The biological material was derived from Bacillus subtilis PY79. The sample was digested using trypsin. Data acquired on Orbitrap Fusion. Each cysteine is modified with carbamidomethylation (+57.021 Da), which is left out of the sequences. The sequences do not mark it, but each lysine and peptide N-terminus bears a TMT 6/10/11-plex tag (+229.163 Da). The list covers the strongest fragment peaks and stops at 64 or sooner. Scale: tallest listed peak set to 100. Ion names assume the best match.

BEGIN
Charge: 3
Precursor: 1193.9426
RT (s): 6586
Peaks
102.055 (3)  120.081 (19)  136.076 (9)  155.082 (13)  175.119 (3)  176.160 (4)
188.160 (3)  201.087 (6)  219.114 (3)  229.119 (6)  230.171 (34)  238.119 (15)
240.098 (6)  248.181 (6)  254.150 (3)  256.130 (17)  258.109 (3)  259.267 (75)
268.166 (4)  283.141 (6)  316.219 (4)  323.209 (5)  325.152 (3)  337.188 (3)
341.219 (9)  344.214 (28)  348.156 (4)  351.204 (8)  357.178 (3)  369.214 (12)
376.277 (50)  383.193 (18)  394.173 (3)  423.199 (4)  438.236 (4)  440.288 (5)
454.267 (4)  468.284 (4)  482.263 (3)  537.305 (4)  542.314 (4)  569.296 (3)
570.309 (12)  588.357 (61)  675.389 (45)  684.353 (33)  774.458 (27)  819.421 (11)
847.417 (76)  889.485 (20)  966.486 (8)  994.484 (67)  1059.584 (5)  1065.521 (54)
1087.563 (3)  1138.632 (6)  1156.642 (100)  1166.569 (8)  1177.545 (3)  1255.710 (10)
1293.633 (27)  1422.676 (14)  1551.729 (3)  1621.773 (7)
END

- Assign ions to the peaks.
  y(1) +K 376.277, y(3) +PD 588.357, y(4) +S 675.389, y(5) +V 774.458, y(6) +D 889.485, y(8) +GI 1059.584, y(9) +P 1156.642, y(10) +V 1255.710, b(1) +N 344.214, b(3) +PE 570.309, b(4) +N 684.353, b(5) +Y 847.417, b(6) +F 994.484, b(7) +A 1065.521, b(9) +EV 1293.633, b(10) +E 1422.676, b(12) +QA 1621.773, y(9)-H2O 1138.632, b(8)-NH3 1177.545, a(1) 316.219, a(3) 542.314, a(5) 819.421, a(6) 966.486, PG internal 155.082, AE internal 201.087, FA internal 219.114, EV internal 229.119, PGT-H2O internal 238.119, EQ-H2O internal 240.098, VPG internal 254.150, PGT internal 256.130, EQ internal 258.109, PGI internal 268.166, FAE internal 348.156, VEQ internal 357.178, PGTL internal 369.214, PGID internal 383.193, PGTLV internal 468.284, PGIDV internal 482.263, PGIDVS internal 569.296, immonium E 102.055, immonium F 120.081, immonium Y 136.076, cleaved tag 230.171

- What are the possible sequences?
  NPENYFAEVEQATFSPGTLVPGIDVSPDK
Certainty: 0.99
Close rivals: none found

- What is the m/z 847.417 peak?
  Ion: b(5). m/z: 847.417. Corresponds to the first 5 residues (NPENY), charge 1+.

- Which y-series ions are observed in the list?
  y1, y3, y4, y5, y6, y8, y9 and y10.